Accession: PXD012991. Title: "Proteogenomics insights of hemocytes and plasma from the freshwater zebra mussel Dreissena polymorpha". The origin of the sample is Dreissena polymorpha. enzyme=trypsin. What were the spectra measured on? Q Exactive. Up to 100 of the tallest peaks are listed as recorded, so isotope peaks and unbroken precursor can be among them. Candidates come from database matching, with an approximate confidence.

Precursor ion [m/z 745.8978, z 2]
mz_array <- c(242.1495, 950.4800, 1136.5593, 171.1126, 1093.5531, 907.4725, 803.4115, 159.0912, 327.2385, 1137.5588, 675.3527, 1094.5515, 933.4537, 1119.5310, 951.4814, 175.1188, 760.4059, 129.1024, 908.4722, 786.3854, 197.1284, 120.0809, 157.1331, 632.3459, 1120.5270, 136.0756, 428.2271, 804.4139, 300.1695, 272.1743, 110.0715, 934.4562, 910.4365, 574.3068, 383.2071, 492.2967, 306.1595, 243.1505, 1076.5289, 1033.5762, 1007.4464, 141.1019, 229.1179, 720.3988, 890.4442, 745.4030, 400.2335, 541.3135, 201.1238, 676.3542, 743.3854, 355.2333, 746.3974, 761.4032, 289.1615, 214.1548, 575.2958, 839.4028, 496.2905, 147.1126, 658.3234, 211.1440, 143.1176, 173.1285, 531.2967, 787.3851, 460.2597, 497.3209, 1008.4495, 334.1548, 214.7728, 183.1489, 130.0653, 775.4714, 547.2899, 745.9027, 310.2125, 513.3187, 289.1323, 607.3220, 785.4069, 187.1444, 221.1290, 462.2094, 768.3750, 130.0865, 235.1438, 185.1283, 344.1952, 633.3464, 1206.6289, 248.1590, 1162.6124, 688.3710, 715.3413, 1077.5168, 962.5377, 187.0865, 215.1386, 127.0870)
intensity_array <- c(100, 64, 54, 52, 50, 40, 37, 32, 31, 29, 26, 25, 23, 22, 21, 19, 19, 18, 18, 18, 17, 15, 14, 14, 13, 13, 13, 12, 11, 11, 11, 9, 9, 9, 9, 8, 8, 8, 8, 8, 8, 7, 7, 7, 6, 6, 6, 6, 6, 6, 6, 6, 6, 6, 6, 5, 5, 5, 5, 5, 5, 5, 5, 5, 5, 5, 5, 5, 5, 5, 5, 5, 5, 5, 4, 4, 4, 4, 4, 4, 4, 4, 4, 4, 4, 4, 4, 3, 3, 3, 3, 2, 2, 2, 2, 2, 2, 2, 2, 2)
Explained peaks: [(175.1188, "y1+"), (289.1615, "y2+"), (460.2597, "y3+"), (574.3068, "y4+"), (675.3527, "y5+"), (803.4115, "y6+"), (950.4800, "y7+"), (1136.5593, "y8+"), (171.1126, "b2+"), (242.1495, "b3+"), (355.2333, "b4+"), (541.3135, "b5+"), (658.3234, "y5-NH3+"), (785.4069, "y6-H2O+"), (786.3854, "y6-NH3+"), (933.4537, "y7-NH3+"), (1119.5310, "y8-NH3+"), (143.1176, "a2+"), (214.1548, "a3+"), (327.2385, "a4+"), (513.3187, "a5+"), (157.1331, "AI-CO internal"), (185.1283, "AI internal"), (272.1743, "IW-CO internal"), (300.1695, "IW internal"), (306.1595, "WF-CO internal"), (334.1548, "WF internal"), (428.2271, "GAIW internal"), (462.2094, "WFQ internal"), (575.2958, "IWFQ internal"), (120.0809, "Imm-F"), (159.0912, "Imm-W"), (243.1505, "b3+ iso1"), (676.3542, "y5+ iso1"), (787.3851, "y6-NH3+ iso1"), (804.4139, "y6+ iso1"), (934.4562, "y7-NH3+ iso1"), (951.4814, "y7+ iso1"), (1120.5270, "y8-NH3+ iso1"), (1137.5588, "y8+ iso1")]
Sequences that fit:
* LGAIWFQTNK[Carbamyl]NR	fairly high
Chemical formula: C67H103N21O18 | Monoisotopic mass: 1489.7790 Da | Precursor mass error: +1.4 ppm | Backbone bonds with an ion: 10 of 11 | Observed mass: 1489.781 Da | Order taken from the database: L1-G2